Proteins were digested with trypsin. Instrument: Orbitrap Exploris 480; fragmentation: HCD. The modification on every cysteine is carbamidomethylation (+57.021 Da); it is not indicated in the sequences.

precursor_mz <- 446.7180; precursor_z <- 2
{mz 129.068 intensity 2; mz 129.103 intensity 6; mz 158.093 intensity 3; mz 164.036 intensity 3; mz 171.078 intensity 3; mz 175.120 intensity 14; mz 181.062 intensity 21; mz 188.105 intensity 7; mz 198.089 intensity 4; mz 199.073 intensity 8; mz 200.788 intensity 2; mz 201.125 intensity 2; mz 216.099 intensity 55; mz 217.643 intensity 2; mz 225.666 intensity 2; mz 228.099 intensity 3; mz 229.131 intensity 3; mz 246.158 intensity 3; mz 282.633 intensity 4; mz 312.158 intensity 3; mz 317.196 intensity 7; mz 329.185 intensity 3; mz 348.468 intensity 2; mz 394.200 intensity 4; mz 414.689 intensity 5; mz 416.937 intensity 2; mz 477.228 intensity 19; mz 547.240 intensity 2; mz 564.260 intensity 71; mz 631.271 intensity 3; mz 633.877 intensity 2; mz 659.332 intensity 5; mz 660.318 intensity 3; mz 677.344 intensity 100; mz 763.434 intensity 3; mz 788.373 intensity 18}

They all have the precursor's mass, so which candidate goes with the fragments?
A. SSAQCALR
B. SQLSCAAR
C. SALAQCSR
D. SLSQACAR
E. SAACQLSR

B. The matched b and y ions number 1 for A, 9 for B, 1 for C, 4 for D and 1 for E.

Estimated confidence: 0.99
Ions assigned:
158.093: y1-NH3
175.120: y1
188.105: a2
198.089: b2-H2O
199.073: b2-NH3
201.125: internal LS
216.099: b2
229.131: y2-NH3
246.158: y2
282.633: y5++
312.158: b3-NH3
317.196: y3
329.185: b3
394.200: y7-H2O++
477.228: y4
564.260: y5
659.332: y6-H2O
660.318: y6-NH3
677.344: y6
788.373: y7-NH3